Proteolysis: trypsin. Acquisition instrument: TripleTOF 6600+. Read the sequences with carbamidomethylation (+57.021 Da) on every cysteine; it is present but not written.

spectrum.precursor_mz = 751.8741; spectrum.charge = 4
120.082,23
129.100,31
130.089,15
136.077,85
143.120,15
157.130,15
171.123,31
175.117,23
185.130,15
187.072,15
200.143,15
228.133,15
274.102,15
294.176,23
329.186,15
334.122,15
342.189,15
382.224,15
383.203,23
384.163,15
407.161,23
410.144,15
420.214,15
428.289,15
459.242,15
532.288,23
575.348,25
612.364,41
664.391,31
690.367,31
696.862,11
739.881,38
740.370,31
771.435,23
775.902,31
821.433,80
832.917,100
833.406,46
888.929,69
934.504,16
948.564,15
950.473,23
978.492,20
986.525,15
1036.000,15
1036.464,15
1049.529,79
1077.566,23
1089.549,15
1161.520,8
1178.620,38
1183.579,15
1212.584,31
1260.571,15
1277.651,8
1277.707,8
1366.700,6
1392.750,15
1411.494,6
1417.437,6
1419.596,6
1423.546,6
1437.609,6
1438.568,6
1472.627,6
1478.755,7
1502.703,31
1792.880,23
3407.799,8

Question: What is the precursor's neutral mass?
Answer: Multiplying (m/z − 1.00728) by 4 gives a neutral mass of 3003.467 Da.

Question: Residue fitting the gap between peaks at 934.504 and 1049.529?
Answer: Observed 115.025, residue mass 115.027, matched to aspartate (D).

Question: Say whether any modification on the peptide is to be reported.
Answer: No, none to report.

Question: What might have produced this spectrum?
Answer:
- VALKYDMIDYQDASNVDDKGVQFTIR, confident, 99%

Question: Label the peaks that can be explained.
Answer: 120.08 (imm. F), 136.08 (imm. Y), 143.12 (a2), 175.12 (y1), 185.13 (internal-AL), 187.07 (internal-DA), 228.13 (internal-VQ), 274.10 (internal-DAS), 382.22 (y6(2+)), 459.24 (b8-NH3(2+)), 532.29 (y9(2+)), 575.35 (b5), 739.88 (y13(2+)), 821.43 (b7), 832.92 (y15(2+)), 934.50 (b8), 948.56 (y8), 978.49 (y17(2+)), 1036.00 (y18(2+)), 1049.53 (b9), 1178.62 (y10), 1212.58 (b10), 1277.71 (y11), 1478.76 (y13), 1792.88 (y16)

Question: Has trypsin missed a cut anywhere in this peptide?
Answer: Cleavage did not occur after K4 and K19; the total is 2.

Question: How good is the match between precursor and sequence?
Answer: Taking 751.8735 as the calculated m/z, the error equals +0.8 ppm.

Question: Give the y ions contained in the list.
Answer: y1, y6, y8, y9, y10, y11, y13, y15, y16, y17 and y18.